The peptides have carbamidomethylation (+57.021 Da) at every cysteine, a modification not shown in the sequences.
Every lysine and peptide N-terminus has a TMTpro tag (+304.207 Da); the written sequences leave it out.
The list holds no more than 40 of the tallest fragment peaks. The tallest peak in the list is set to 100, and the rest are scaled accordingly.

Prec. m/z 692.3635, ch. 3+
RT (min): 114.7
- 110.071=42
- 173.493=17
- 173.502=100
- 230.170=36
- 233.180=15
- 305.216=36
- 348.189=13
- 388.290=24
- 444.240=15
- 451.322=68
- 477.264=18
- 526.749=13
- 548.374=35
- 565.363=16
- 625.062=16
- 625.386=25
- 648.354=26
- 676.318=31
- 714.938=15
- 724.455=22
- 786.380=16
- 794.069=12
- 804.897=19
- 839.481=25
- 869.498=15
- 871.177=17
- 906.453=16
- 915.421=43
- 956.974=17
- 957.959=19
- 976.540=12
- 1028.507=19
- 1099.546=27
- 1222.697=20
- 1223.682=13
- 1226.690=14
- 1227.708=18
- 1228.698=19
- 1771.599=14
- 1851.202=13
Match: SYCAEIAHN(+0.98)VSSK (confidence 99%)
PTMs: deamidation on N9; Error: +1.7 ppm; Bonds covered: 8 of 12; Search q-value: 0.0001; Observed mass: 2074.069 Da; Order taken from the database: S1-A4
Identified fragments:
- 110.071=42 <immonium H>
- 173.493=17 <?>
- 173.502=100 <?>
- 230.170=36 <?>
- 233.180=15 <?>
- 305.216=36 <tag ion>
- 348.189=13 <?>
- 388.290=24 <?>
- 444.240=15 <?>
- 451.322=68 <y1>
- 477.264=18 <?>
- 526.749=13 <?>
- 548.374=35 <?>
- 565.363=16 <?>
- 625.062=16 <?>
- 625.386=25 <y3>
- 648.354=26 <?>
- 676.318=31 <b9++>
- 714.938=15 <?>
- 724.455=22 <y4>
- 786.380=16 <b4>
- 794.069=12 <?>
- 804.897=19 <?>
- 839.481=25 <y5>
- 869.498=15 <?>
- 871.177=17 <?>
- 906.453=16 <?>
- 915.421=43 <b5>
- 956.974=17 <?>
- 957.959=19 <?>
- 976.540=12 <y6>
- 1028.507=19 <b6>
- 1099.546=27 <b7>
- 1222.697=20 <?>
- 1223.682=13 <?>
- 1226.690=14 <?>
- 1227.708=18 <?>
- 1228.698=19 <?>
- 1771.599=14 <?>
- 1851.202=13 <?>

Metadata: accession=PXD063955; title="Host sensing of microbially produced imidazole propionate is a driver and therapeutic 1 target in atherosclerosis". Organism: Mus musculus. Proteolysis: trypsin. Mass spectrometer: Orbitrap Fusion. Fragmentation method: HCD.